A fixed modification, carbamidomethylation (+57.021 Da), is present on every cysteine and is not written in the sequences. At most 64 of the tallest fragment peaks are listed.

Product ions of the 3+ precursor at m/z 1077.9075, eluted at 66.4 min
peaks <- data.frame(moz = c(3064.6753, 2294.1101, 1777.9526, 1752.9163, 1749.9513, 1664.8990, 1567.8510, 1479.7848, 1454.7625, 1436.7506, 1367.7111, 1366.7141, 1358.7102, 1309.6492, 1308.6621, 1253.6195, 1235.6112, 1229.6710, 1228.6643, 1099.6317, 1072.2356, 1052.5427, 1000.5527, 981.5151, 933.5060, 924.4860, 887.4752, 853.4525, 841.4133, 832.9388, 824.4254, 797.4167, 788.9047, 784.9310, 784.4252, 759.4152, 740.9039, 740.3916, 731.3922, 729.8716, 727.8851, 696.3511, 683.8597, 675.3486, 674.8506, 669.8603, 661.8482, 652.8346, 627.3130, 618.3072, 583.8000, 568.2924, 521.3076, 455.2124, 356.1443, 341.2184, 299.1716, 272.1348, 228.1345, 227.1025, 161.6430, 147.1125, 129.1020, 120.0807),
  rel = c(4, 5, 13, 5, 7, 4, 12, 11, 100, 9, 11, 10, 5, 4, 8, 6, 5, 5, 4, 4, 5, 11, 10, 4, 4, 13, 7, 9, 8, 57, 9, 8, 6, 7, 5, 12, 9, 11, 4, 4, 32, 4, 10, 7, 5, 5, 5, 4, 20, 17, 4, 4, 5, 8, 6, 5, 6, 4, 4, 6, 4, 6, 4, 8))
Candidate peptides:
1. DRPSIGNLAGANSLLNALPEEVIQHTFNLK	0.99
Formula: C142H231N41O45 | Calculated monoisotopic mass: 3230.7048 Da | Precursor error: -1.3 ppm | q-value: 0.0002 | From protein: Glycinin G2 (GY2, P04405) | Precursor neutral mass: 3230.701 Da | Termini: one end was not made by the enzyme | Order taken from the database: D1-R2, P3-L8, P19-E20, H25-T26, F27-L29
Assignments:
  1454.76 y12
  832.94 b17²⁺
  727.89 y12²⁺
  627.31 b13²⁺
  618.31 b13-H2O²⁺
  1777.95 b18
  924.49 b9
  759.42 y6
  1567.85 y13
  1479.78 b15
  1367.71 b14 iso1
  1052.54 b11
  740.39 b15²⁺
  1366.71 b14
  1000.55 y8
  683.86 b14²⁺
  853.45 b8
  1436.75 y12-H2O
  824.43 b17-NH3²⁺
  797.42 b16²⁺
  455.21 PEEV internal
  120.08 immonium F
  887.48 y7
  675.35 b14-NH3²⁺
  1749.95 a18
  784.93 y13²⁺ iso1
  1253.62 b13
  227.10 PE internal
  299.17 NLA internal
  356.14 PEE internal
  147.11 y1
  788.90 b16-NH3²⁺
  674.85 b14-H2O²⁺
  1752.92 y15
  1072.24 prec-NH3³⁺
  784.43 y13²⁺
  1229.67 y10 iso1
  1235.61 b13-H2O
  341.22 LLN internal
  521.31 y4
  272.13 b2
  731.39 b15-H2O²⁺
  981.52 b10
  129.10 y1-H2O
  583.80 b12²⁺
  228.13 NL internal
  696.35 PEEVIQ internal
  1099.63 y9
  1228.66 y10
  568.29 PEEVI internal
  933.51 y16²⁺

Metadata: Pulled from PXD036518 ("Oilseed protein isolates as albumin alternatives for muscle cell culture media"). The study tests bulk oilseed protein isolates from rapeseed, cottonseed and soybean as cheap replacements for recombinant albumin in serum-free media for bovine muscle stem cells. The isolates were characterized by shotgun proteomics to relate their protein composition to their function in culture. The peptides result from digestion with trypsin. Acquired on Orbitrap Exploris 480 with HCD.